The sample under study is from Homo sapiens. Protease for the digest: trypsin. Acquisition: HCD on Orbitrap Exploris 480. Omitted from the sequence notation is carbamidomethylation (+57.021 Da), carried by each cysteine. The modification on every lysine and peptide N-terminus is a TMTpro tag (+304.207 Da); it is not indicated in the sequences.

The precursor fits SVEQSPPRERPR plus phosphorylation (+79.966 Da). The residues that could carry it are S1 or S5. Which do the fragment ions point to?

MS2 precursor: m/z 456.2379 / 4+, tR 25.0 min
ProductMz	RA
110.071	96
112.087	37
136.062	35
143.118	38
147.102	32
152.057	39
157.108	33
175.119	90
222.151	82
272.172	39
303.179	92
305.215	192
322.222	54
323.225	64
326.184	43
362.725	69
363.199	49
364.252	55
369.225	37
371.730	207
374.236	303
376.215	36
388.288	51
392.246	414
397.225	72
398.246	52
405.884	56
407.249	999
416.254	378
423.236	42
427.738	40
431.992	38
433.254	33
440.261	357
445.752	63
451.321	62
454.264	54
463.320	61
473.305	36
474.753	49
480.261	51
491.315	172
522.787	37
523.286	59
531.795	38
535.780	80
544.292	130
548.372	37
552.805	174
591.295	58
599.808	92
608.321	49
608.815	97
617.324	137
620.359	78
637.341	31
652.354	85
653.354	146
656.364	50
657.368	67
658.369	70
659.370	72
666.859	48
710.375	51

The site is S5, and the peptide is written SVEQS(ph)PPRERPR. b1 at 392.246, b2 at 491.315 and b3 at 620.359: consistent with S5, not with S1.

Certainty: almost certain
Labelled peaks:
- y1, 175.119
- y2, 272.172
- y7(2+), 454.264
- y7(3+), 303.179
- b1, 392.246
- b2, 491.315
- b3, 620.359
- y1-H2O, 157.108
- y6-NH3(2+), 397.225
- y7-NH3(2+), 445.752
- y9-H3PO4(2+), 552.805
- y10-H3PO4(2+), 617.324
- y11-H3PO4(2+), 666.859
- b2-H2O, 473.305
- a1, 364.252
- a2, 463.320
- R-NH3 immonium, 112.087
- cleaved tag, 305.215